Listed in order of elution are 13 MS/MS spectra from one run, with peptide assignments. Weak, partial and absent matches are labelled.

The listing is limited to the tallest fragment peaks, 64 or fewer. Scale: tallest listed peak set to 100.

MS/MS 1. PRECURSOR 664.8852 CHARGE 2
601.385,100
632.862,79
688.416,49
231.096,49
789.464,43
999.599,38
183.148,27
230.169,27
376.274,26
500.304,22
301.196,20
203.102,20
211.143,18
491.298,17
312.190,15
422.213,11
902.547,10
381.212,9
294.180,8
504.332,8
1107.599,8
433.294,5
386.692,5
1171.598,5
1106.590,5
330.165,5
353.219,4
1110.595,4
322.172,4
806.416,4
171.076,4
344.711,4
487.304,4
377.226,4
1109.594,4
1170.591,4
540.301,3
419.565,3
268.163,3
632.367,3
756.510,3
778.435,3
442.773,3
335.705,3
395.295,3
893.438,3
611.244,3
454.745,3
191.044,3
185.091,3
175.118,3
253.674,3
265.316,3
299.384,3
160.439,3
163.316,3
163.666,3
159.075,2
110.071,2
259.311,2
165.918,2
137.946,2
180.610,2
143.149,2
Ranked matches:
1. TEVPLTSPQK(+229.16) (prob. 0.99)
Monoisotopic mass: 1327.7550 Da | Bonds covered: 8 of 9
Peak annotations: 376.274 -> y(1) +K(+229.16) | 504.332 -> y(2) +Q | 601.385 -> y(3) +P | 688.416 -> y(4) +S | 789.464 -> y(5) +T | 902.547 -> y(6) +L | 999.599 -> y(7) +P | 500.304 -> y(7)^2+ | 231.096 -> b(2) +TE | 330.165 -> b(3) +V | 540.301 -> b(5) +PL | 487.304 -> y(2)-17 | 442.773 -> y(6)-18^2+ | 491.298 -> y(7)-18^2+ | 203.102 -> a(2) | 183.148 -> internal PL-28 | 185.091 -> internal SP | 211.143 -> internal PL | 294.180 -> internal PLT-18 | 312.190 -> internal PLT | 230.169 -> whole tag

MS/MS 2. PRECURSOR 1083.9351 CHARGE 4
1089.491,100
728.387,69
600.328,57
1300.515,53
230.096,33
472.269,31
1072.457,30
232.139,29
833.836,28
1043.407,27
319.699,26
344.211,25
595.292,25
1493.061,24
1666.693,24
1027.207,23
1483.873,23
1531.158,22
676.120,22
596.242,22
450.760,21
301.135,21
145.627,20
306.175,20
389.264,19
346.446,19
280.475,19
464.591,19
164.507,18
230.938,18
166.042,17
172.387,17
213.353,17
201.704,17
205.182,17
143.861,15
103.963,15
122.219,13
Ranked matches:
1. (+229.16)-NQQQC(+57.02)SNPC(+57.02)SEFNGGC(+57.02)SHIC(+57.02)APGPN(+0.98)GAEC(+57.02)QC(+57.02)PHEGR via the M+1 peak (prob. 0.90)
Monoisotopic mass: 4330.7353 Da | Bonds covered: 10 of 35
Peak annotations: 232.139 -> y(2) +GR | 595.292 -> y(5) +PHE | 1043.407 -> y(8) +C(+57.02)QC(+57.02) | 1300.515 -> y(11) +GAE | 833.836 -> y(15)^2+ | 344.211 -> b(1) +(+229.16)-N | 472.269 -> b(2) +Q | 600.328 -> b(3) +Q | 728.387 -> b(4) +Q | 1089.491 -> b(7) +C(+57.02)SN | 1072.457 -> b(7)-17

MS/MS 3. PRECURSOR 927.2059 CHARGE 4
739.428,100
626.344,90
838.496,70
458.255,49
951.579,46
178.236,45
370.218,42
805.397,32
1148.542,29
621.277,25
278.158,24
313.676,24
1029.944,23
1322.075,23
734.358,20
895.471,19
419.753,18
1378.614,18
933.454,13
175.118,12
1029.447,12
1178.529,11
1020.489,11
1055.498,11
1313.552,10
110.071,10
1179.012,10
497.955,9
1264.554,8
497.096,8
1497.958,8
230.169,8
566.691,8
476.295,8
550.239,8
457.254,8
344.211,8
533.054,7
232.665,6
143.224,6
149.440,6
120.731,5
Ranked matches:
1. (+229.16)-NNPAIVIIGNN(+0.98)GQIHYDHQNDGASQALASC(+57.02)QR (prob. 0.40)
2. (+229.16)-NNPAIVIIGNNGQIHYDHQN(+0.98)DGASQALASC(+57.02)QR (prob. 0.35)
3. (+229.16)-NNPAIVIIGN(+0.98)NGQIHYDHQNDGASQALASC(+57.02)QR (prob. 0.05)
The peaks do not settle the modification site.
Peak annotations (first sequence): 175.118 -> y(1) +R | 550.239 -> y(4) +SC(+57.02)Q | 621.277 -> y(5) +A | 734.358 -> y(6) +L | 805.397 -> y(7) +A | 933.454 -> y(8) +Q | 1020.489 -> y(9) +S | 1148.542 -> y(11) +GA | 1029.447 -> y(18)^2+ | 1178.529 -> y(21)^2+ +GQI | 344.211 -> b(1) +(+229.16)-N | 458.255 -> b(2) +N | 626.344 -> b(4) +PA | 739.428 -> b(5) +I | 838.496 -> b(6) +V | 951.579 -> b(7) +I | 110.071 -> immonium H | 230.169 -> whole tag | 1029.944 -> y(18)^2+ iso1

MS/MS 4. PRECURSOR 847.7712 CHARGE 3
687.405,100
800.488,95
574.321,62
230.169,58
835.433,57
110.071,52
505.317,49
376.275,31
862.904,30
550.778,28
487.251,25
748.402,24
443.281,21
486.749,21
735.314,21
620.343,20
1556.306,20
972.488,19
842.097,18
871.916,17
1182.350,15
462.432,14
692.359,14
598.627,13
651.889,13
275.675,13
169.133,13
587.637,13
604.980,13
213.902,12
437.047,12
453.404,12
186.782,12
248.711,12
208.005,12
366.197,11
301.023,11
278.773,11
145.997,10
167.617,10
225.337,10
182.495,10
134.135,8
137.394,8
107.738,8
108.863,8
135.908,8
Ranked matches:
1. (+229.16)-NVMLLPVGSADDGAHSQN(+0.98)EK(+229.16) (prob. 0.99)
Monoisotopic mass: 2540.2946 Da | Bonds covered: 11 of 19
Peak annotations: 376.275 -> y(1) +K(+229.16) | 505.317 -> y(2) +E | 620.343 -> y(3) +N(+0.98) | 748.402 -> y(4) +Q | 835.433 -> y(5) +S | 972.488 -> y(6) +H | 486.749 -> y(6)^2+ | 550.778 -> y(8)^2+ +GA | 443.281 -> b(2) +(+229.16)-NV | 574.321 -> b(3) +M | 687.405 -> b(4) +L | 800.488 -> b(5) +L | 862.904 -> y(15)-17^2+ | 842.097 -> prec-17^3+ | 110.071 -> immonium H | 230.169 -> whole tag | 487.251 -> y(6)^2+ iso1

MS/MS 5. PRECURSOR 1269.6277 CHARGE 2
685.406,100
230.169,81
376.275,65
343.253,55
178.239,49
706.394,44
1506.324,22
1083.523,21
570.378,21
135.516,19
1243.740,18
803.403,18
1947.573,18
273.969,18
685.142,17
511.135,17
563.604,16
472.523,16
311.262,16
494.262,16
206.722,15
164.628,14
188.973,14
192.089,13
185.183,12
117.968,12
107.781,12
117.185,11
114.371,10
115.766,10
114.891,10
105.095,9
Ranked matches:
1. (+229.16)-IINN(+0.98)GHSFNVEFDDSQDK(+229.16) (prob. 0.75)
Peak annotations: 376.275 -> y(1) +K(+229.16) | 706.394 -> y(4) +SQD | 1083.523 -> y(7) +FDD | 343.253 -> b(1) +(+229.16)-I | 570.378 -> b(3) +IN | 685.406 -> b(4) +N(+0.98) | 803.403 -> y(5)-18 | 230.169 -> whole tag

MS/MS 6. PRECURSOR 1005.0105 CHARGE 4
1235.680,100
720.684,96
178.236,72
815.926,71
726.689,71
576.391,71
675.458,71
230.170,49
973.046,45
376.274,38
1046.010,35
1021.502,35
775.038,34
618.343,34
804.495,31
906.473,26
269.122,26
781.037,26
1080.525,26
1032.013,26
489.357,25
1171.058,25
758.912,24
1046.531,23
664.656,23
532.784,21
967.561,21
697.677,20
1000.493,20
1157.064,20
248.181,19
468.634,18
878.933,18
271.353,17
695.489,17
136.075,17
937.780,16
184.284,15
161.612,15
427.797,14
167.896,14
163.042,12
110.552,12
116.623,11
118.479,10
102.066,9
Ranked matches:
1. (+229.16)-AEITFDDHK(+229.16)N(+0.98)GSC(+57.02)GVSYIAQEPGNYEVSIK(+229.16) (prob. 0.85)
Monoisotopic mass: 4016.0082 Da | Bonds covered: 14 of 29
Peak annotations: 376.274 -> y(1) +K(+229.16) | 489.357 -> y(2) +I | 576.391 -> y(3) +S | 675.458 -> y(4) +V | 804.495 -> y(5) +E | 967.561 -> y(6) +Y | 1235.680 -> y(9) +PGN | 618.343 -> y(9)^2+ | 906.473 -> b(6) | 1021.502 -> b(7) +D | 815.926 -> b(10)^2+ +HK(+229.16)N(+0.98) | 664.656 -> b(14)^3+ | 1046.010 -> b(15)^2+ +V | 697.677 -> b(15)^3+ | 726.689 -> b(16)^3+ +S | 1171.058 -> b(17)^2+ +Y | 781.037 -> b(17)^3+ | 1157.064 -> y(19)-17^2+ | 1080.525 -> b(16)-18^2+ | 1000.493 -> prec-18^4+ | 269.122 -> internal PGN | 136.075 -> immonium Y | 230.170 -> whole tag

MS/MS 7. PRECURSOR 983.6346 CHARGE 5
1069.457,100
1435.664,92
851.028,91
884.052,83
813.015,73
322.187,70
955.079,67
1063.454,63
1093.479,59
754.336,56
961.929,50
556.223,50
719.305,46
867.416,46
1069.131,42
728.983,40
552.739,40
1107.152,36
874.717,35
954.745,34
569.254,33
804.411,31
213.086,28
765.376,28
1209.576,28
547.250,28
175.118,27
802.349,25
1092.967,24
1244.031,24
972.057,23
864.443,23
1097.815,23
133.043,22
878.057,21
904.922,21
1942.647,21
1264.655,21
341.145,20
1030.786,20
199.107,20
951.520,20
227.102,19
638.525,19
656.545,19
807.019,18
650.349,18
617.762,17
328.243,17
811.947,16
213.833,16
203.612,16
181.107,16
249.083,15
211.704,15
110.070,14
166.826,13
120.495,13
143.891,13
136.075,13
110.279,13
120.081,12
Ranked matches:
1. (+229.16)-DSDGDGRGDAC(+57.02)K(+229.16)DDFDHDNVPDIDDIC(+57.02)PENIDISETDFR via the M+1 peak (prob. 0.90)
Monoisotopic mass: 4912.1354 Da | Bonds covered: 17 of 38
Peak annotations: 175.118 -> y(1) +R | 322.187 -> y(2) +F | 754.336 -> y(6) | 867.416 -> y(7) +I | 1209.576 -> y(10) +NID | 1435.664 -> y(12) +PE | 547.250 -> b(3) +(+229.16)-DSD | 719.305 -> b(5) +GD | 552.739 -> b(9)^2+ | 961.929 -> b(14)^2+ | 1092.967 -> b(16)^2+ +FD | 728.983 -> b(16)^3+ | 813.015 -> b(18)^3+ +HD | 851.028 -> b(19)^3+ +N | 884.052 -> b(20)^3+ +V | 954.745 -> b(22)^3+ +PD | 1030.786 -> b(24)^3+ +ID | 1069.131 -> b(25)^3+ +D | 199.107 -> internal PE-28 | 213.086 -> internal PD | 227.102 -> internal PE | 341.145 -> internal PEN | 556.223 -> internal PDIDD | 569.254 -> internal PENID | 110.070 -> immonium H | 120.081 -> immonium F | 133.043 -> immonium C(cam) | 955.079 -> b(22)^3+ iso1 | 1069.457 -> b(25)^3+ iso1

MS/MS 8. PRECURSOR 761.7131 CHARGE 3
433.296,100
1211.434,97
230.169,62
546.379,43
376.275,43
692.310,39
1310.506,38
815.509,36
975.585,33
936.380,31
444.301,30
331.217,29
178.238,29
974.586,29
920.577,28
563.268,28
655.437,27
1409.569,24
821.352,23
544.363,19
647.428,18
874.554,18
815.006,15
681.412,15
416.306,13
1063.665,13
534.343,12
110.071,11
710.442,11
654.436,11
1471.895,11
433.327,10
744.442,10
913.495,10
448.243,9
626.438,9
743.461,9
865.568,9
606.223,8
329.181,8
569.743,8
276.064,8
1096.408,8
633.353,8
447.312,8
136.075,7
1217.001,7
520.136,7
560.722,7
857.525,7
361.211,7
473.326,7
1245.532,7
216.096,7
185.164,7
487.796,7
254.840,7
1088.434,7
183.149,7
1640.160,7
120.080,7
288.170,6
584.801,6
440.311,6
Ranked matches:
1. (+229.16)-MSN(+0.98)EEDC(+57.02)DVVINTLGK(+229.16) (prob. 0.99)
Monoisotopic mass: 2282.1176 Da | Bonds covered: 14 of 15
Peak annotations: 376.275 -> y(1) +K(+229.16) | 433.296 -> y(2) +G | 546.379 -> y(3) +L | 647.428 -> y(4) +T | 874.554 -> y(6) +IN | 361.211 -> b(1) +(+229.16)-M | 448.243 -> b(2) +S | 563.268 -> b(3) +N(+0.98) | 692.310 -> b(4) +E | 821.352 -> b(5) +E | 936.380 -> b(6) +D | 1096.408 -> b(7) +C(+57.02) | 1211.434 -> b(8) +D | 1310.506 -> b(9) +V | 1409.569 -> b(10) +V | 743.461 -> y(5)-18 | 744.442 -> y(5)-17 | 857.525 -> y(6)-17 | 216.096 -> internal NT | 276.064 -> internal DC(+57.02) | 329.181 -> internal INT | 520.136 -> internal EDC(+57.02)D | 230.169 -> whole tag

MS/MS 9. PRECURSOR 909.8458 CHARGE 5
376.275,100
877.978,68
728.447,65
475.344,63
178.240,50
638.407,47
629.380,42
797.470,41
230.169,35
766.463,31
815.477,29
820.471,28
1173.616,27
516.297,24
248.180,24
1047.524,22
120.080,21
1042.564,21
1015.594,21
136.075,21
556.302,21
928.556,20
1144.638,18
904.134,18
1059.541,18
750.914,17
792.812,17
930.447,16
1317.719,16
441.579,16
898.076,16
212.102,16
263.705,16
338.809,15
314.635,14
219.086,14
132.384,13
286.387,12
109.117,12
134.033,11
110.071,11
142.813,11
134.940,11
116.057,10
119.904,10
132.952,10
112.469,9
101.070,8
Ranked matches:
1. (+229.16)-TGQLVSLSEQNLVDC(+57.02)SRPQGNEGC(+57.02)NGGLMDNAFQYVK(+229.16) via the M+1 peak (prob. 0.70)
2. (+229.16)-TGQLVSLSEQN(+0.98)LVDC(+57.02)SRPQGNEGC(+57.02)NGGLMDNAFQYVK(+229.16) (prob. 0.05)
3. (+229.16)-TGQLVSLSEQNLVDC(+57.02)SRPQGNEGC(+57.02)N(+0.98)GGLMDNAFQYVK(+229.16) (prob. 0.05)
The extra dalton could be deamidation or an isotope peak.
Peak annotations (first sequence): 376.275 -> y(1) +K(+229.16) | 475.344 -> y(2) +V | 638.407 -> y(3) +Y | 766.463 -> y(4) +Q | 516.297 -> b(3) +(+229.16)-TGQ | 629.380 -> b(4) +L | 728.447 -> b(5) +V | 815.477 -> b(6) +S | 928.556 -> b(7) +L | 1015.594 -> b(8) +S | 1144.638 -> b(9) +E | 797.470 -> b(6)-18 | 101.070 -> immonium Q | 120.080 -> immonium F | 136.075 -> immonium Y | 230.169 -> whole tag

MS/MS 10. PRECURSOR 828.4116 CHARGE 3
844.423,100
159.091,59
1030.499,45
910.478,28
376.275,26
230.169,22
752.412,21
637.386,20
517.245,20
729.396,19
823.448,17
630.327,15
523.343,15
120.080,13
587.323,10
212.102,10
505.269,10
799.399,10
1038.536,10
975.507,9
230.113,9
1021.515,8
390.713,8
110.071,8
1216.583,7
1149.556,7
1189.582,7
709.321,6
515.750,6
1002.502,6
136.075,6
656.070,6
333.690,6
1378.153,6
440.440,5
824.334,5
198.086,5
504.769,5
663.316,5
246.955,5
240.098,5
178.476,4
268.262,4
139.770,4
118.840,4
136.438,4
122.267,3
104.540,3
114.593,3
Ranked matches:
1. (+229.16)-DGDLVDWWTQQSAN(+0.98)NFK(+229.16) (prob. 0.98)
Monoisotopic mass: 2482.2170 Da | Bonds covered: 13 of 16
Peak annotations: 376.275 -> y(1) +K(+229.16) | 523.343 -> y(2) +F | 637.386 -> y(3) +N | 752.412 -> y(4) +N(+0.98) | 823.448 -> y(5) +A | 910.478 -> y(6) +S | 1038.536 -> y(7) +Q | 517.245 -> b(3) +(+229.16)-DGD | 630.327 -> b(4) +L | 729.396 -> b(5) +V | 844.423 -> b(6) +D | 1030.499 -> b(7) +W | 1216.583 -> b(8) +W | 1021.515 -> y(7)-17 | 1002.502 -> a(7) | 212.102 -> internal TQ-18 | 230.113 -> internal TQ | 120.080 -> immonium F | 159.091 -> immonium W | 230.169 -> whole tag

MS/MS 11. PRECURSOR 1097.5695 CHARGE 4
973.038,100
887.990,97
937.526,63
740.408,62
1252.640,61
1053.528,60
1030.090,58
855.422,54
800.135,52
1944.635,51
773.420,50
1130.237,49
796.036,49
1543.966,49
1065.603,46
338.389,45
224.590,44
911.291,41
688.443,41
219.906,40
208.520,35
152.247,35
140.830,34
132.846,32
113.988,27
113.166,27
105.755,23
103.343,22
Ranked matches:
1. (+229.16)-VSDIEPTIPLTHLEVALAAGETPVQYC(+57.02)AQPTN(+0.98)GVVYFR via the M+1 peak (prob. 0.60)
Peak annotations: 740.408 -> y(6) | 855.422 -> y(7) +N(+0.98) | 1053.528 -> y(9) +PT | 1252.640 -> y(11) +AQ | 773.420 -> b(5) | 887.990 -> b(14)^2+ | 937.526 -> b(15)^2+ +V | 973.038 -> b(16)^2+ +A

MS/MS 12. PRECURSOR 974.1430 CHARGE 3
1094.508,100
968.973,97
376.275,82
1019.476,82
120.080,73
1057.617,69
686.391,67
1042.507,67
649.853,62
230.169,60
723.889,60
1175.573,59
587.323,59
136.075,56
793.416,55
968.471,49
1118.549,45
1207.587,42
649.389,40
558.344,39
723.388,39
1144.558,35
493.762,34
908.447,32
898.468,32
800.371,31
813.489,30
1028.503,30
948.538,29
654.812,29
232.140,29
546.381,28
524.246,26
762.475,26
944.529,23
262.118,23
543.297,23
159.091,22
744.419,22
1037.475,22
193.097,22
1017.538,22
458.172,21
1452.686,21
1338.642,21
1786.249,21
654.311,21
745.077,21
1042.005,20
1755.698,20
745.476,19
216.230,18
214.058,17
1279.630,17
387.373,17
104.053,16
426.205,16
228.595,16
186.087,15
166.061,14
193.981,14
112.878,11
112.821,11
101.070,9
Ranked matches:
1. (+229.16)-TLNWC(+57.02)DVGYNFLIGEDGLVYEGR via the M+1 peak (prob. 0.99)
Monoisotopic mass: 2918.4112 Da | Bonds covered: 14 of 22
Peak annotations: 232.140 -> y(2) +GR | 524.246 -> y(4) +YE | 793.416 -> y(7) +GLV | 908.447 -> y(8) +D | 1037.475 -> y(9) +E | 1094.508 -> y(10) +G | 1207.587 -> y(11) +I | 558.344 -> b(3) +(+229.16)-TLN | 744.419 -> b(4) +W | 1019.476 -> b(6) +C(+57.02)D | 1118.549 -> b(7) +V | 1175.573 -> b(8) +G | 1338.642 -> b(9) +Y | 1452.686 -> b(10) +N | 120.080 -> immonium F | 136.075 -> immonium Y | 159.091 -> immonium W | 230.169 -> whole tag

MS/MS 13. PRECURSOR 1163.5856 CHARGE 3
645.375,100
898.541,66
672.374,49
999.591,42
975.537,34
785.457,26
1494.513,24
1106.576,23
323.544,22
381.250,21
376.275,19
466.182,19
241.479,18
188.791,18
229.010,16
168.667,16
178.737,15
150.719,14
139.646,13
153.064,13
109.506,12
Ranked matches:
1. (+229.16)-IVDDLLTPC(+57.02)SPGDPGAIEMTWMDVPGDK(+229.16) via the M+1 peak (prob. 0.60)
Peak annotations: 376.275 -> y(1) +K(+229.16) | 645.375 -> y(4) +PGD | 672.374 -> b(4) | 785.457 -> b(5) +L | 898.541 -> b(6) +L | 999.591 -> b(7) +T

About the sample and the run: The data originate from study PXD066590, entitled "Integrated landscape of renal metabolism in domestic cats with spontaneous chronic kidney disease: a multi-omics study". The sample material stems from Felis catus. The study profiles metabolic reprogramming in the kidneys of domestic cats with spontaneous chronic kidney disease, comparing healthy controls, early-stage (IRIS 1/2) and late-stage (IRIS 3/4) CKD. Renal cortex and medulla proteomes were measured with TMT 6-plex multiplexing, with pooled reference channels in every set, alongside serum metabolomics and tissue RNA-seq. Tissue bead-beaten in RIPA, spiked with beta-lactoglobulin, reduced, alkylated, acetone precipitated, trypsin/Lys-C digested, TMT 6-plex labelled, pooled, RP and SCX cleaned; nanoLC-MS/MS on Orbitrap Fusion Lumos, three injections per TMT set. Experimental condition: material: kidney cortex. Protease: trypsin. Data were collected on Orbitrap Fusion Lumos.